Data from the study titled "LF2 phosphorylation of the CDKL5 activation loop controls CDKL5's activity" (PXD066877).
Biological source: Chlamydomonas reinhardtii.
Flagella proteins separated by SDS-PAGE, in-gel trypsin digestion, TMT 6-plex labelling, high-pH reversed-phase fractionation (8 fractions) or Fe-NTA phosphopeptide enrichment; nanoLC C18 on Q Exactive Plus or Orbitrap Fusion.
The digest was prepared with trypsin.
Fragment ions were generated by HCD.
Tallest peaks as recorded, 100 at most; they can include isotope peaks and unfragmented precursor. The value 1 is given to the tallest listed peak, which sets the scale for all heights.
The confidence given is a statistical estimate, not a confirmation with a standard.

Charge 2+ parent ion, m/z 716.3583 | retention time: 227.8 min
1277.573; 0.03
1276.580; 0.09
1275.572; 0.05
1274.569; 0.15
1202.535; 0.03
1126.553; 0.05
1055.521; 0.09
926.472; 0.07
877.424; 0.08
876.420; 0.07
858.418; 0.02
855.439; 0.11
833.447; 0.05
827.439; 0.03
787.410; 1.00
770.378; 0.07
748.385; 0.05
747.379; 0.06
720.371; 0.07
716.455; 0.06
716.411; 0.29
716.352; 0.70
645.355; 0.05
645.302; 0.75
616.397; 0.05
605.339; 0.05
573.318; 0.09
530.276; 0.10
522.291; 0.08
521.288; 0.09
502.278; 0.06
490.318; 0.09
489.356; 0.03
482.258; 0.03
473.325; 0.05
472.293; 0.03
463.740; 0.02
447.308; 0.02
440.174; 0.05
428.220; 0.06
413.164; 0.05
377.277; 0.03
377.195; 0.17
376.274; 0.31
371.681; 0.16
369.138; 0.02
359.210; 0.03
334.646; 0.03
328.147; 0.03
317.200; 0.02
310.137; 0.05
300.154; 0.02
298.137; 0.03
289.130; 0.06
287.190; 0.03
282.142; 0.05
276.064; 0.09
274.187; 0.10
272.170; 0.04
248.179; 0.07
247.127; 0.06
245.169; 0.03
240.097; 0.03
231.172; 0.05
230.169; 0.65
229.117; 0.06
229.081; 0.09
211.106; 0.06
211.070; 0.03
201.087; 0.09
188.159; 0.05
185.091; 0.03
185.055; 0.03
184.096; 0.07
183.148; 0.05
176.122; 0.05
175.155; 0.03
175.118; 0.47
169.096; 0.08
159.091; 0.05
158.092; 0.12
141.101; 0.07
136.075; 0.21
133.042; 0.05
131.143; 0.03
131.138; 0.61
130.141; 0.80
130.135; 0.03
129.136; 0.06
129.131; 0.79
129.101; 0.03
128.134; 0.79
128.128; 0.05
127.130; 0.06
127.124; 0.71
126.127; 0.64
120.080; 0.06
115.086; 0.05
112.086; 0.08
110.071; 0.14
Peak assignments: 175.12 = y1; 377.20 = y3; 787.41 = y7; 287.19 = b1; 530.28 = b4; 645.30 = b5; 855.44 = b7; 926.47 = b8; 1055.52 = b9; 1126.55 = b10; 158.09 = y1-NH3; 289.13 = y2-NH3; 770.38 = y7-NH3; 502.28 = a4; 827.44 = a7; 716.35 = precursor++; 482.26 = PLAEA internal; 112.09 = imm R-NH3; 230.17 = whole tag; 126.13 = tag reporter; 127.12 = tag reporter; 127.13 = tag reporter; 128.13 = tag reporter; 128.13 = tag reporter; 129.13 = tag reporter; 129.14 = tag reporter; 130.14 = tag reporter; 130.14 = tag reporter; 131.14 = tag reporter; 131.14 = tag reporter; 176.12 = y1 iso1; 231.17 = whole tag iso1
Leading candidate: (tmt)-GGGEDPLAEAMR [confident, 99%]
PTMs: a TMT 6/10/11-plex tag on the N-terminus
Molecular formula: C56[13C]4H99N16[15N]O21S
Monoisotopic mass: 1430.7027 Da
Intensity explained: 68%
Bond coverage: 8 of 11
From protein: Uncharacterized protein (CHLRE_03g144544v5, A0A2K3DV43)